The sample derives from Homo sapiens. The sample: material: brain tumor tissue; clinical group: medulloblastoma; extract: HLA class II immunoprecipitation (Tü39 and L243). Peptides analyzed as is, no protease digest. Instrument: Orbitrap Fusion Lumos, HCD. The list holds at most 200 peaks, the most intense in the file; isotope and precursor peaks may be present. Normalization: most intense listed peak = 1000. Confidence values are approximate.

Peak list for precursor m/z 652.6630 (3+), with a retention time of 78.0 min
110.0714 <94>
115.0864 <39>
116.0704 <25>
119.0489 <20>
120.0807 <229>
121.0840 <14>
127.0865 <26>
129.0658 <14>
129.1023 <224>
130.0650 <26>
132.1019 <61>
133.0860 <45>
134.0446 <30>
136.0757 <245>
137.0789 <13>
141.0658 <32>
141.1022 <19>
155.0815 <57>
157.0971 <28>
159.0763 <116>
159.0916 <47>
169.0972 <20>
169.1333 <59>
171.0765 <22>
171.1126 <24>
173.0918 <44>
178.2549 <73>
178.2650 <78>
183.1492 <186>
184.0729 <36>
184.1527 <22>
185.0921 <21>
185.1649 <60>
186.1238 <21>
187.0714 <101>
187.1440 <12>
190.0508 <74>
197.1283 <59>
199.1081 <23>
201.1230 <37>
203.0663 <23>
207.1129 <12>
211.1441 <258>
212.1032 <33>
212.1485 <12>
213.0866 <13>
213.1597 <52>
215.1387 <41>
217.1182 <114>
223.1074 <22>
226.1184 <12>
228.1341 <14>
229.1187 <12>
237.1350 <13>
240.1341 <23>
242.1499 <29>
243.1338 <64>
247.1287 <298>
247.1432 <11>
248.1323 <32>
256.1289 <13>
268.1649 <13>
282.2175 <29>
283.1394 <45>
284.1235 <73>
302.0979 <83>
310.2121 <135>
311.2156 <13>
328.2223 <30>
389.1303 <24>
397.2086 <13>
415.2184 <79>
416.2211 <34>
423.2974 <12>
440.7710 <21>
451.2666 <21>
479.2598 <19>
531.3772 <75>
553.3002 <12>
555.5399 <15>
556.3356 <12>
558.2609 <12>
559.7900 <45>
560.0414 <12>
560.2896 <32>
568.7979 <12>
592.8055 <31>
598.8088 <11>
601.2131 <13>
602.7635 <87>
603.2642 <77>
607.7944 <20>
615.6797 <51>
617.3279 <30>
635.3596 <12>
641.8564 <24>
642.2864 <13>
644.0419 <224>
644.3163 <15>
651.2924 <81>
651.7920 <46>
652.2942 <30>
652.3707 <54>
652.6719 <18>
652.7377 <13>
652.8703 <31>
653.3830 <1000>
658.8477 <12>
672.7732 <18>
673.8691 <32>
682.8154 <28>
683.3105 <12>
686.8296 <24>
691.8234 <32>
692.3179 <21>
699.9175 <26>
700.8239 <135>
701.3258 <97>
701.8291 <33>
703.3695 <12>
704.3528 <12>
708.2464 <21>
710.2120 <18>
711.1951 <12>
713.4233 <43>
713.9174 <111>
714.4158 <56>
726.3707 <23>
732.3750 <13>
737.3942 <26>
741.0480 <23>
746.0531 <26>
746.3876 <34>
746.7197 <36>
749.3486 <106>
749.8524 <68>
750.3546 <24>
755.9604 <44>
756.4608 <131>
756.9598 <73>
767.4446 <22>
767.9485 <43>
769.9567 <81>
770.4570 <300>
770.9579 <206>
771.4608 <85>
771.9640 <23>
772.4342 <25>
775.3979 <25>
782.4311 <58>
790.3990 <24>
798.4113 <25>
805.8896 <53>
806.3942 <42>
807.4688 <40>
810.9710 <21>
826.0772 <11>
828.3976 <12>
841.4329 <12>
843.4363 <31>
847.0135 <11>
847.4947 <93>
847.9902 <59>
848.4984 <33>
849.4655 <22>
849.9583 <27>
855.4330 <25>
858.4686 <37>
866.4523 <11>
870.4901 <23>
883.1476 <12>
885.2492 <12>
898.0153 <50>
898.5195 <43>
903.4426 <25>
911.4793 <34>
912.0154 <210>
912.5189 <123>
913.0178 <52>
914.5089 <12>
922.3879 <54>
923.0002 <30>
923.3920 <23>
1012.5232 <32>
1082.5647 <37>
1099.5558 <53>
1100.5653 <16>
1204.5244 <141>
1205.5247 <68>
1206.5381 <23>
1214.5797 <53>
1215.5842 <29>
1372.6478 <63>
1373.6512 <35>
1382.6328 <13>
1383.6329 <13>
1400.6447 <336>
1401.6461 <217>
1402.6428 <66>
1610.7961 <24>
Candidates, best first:
#1 DADSTEFRPNAPVPLVID: very strong, 99%
Chemical formula: C86H134N22O30; Precursor error: +1.8 ppm; Share of listed intensity explained: 28%; Cleavages seen: 10 of 17; Residues whose order the peaks leave open: D1-A2, T5-R8, P9-A11, P12-V13
Assigned peaks: immonium F (120.0807), immonium F iso1 (121.0840), y1 (134.0446), a2 (159.0763), b2 (187.0714), y2-H2O (229.1187), y2 (247.1287), y2 iso1 (248.1323), int APV (268.1649), int PNA (283.1394), b3 (302.0979), int VPL (310.2121), int VPL iso1 (311.2156), b4 (389.1303), int PLVI (423.2974), int PNAPV (479.2598), y5 (556.3356), b6-H2O (601.2131), b11++ (602.7635), b11++ iso1 (603.2642), b12-H2O++ (642.2864), b13-H2O++ (691.8234), b13++ (700.8239), b13++ iso1 (701.3258), b13++ iso2 (701.8291), b14++ (749.3486), b14++ iso1 (749.8524), b14++ iso2 (750.3546), b15++ (805.8896), b15++ iso1 (806.3942), b16++ (855.4330), b8 (922.3879), b8 iso1 (923.3920), b11 (1204.5244), b11 iso1 (1205.5247), b11 iso2 (1206.5381), a13 (1372.6478), a13 iso1 (1373.6512), b13-H2O (1382.6328), b13-H2O iso1 (1383.6329), b13 (1400.6447), b13 iso1 (1401.6461), b13 iso2 (1402.6428), b15 (1610.7961)